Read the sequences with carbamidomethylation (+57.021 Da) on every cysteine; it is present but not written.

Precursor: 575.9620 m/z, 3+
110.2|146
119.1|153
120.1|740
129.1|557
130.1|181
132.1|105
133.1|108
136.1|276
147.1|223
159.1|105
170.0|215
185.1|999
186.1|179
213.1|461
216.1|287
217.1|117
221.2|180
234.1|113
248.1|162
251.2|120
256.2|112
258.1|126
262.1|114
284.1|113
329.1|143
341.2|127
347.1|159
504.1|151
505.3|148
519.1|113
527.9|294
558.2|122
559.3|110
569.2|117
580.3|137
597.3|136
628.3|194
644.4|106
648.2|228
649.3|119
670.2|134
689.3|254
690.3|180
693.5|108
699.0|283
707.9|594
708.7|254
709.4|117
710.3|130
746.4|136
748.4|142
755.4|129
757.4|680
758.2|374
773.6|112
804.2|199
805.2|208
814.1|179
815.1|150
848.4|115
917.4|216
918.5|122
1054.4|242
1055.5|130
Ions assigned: 147.1 = y1 | 284.1 = y2 | 341.2 = y3 | 689.3 = y6 | 917.4 = y8 | 1054.4 = y9 | 527.9 = y9++ | 628.3 = y11++ | 707.9 = y12++ | 757.4 = y13++ | 814.1 = y14++ | 213.1 = b2 | 693.5 = b12++ | 129.1 = y1-H2O | 185.1 = a2 | 644.4 = a6 | 136.1 = imm. Y | 918.5 = y8 isotope | 1055.5 = y9 isotope
Proposed peptides: {"VLVCSIHLN(+0.98)GQYGHK": 0.90, "VLVCSIHLNGQ(+0.98)YGHK": 0.10}
Calculated monoisotopic mass: 1724.8668 Da; Matched intensity: 44%; Bond coverage: 10 of 14

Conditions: This sample is of Plasmodium berghei anka origin. Conditions of this sample: strain: ANKA. Fragment masses are of low resolution, good to about 0.5 m/z.